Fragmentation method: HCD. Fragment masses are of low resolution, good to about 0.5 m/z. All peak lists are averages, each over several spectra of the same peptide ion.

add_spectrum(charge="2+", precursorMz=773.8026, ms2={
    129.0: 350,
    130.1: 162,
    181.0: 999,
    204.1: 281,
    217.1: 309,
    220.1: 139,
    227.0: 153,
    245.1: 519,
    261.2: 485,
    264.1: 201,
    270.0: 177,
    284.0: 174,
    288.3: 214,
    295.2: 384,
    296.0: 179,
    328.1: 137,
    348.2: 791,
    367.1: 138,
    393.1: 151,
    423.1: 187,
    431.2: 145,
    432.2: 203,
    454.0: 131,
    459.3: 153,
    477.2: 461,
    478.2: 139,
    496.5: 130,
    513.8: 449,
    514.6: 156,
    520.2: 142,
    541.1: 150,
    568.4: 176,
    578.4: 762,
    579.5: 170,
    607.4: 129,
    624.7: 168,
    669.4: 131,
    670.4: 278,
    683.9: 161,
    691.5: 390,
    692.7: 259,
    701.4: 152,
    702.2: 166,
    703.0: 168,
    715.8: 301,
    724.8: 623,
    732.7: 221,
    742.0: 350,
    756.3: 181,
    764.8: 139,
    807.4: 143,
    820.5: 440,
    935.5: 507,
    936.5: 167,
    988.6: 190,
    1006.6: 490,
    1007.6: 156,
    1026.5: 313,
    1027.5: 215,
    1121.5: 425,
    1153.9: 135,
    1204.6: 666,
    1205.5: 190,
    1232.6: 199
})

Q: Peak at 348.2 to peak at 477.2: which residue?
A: The step is 129.0; glutamate (E) has residue mass 129.0 and matches it.

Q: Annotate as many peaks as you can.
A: 204.1 y2 +GK; 261.2 y3 +G; 348.2 y4 +S; 477.2 y5 +E; 578.4 y6 +T; 691.5 y7 +L; 820.5 y8 +E; 935.5 y9 +D; 1006.6 y10 +A; 1121.5 y11 +D; 245.1 b2 +M[Oxidation]P; 541.1 b4 +T[Phospho]D; 1204.6 y12-H3PO4; 227.0 b2-H2O; 328.1 b3-H3PO4; 217.1 a2; 459.3 y5-H2O or y9-H2O++; 724.8 parent-H3PO4++; 764.8 parent-H2O++; 478.2 y5 iso1; 579.5 y6 iso1; 936.5 y9 iso1; 1007.6 y10 iso1; 1205.5 y12-H3PO4 iso1

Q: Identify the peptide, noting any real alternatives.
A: M[Oxidation]PT[Phospho]DADELTESGGK
How sure: high, 99%

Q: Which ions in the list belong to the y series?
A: y2, y3, y4, y5, y6, y7, y8, y9, y10 and y11.

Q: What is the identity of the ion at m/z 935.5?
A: m/z 935.5 corresponds to y9, i.e. the last 9 residues (DELTESGGK), charge 1+.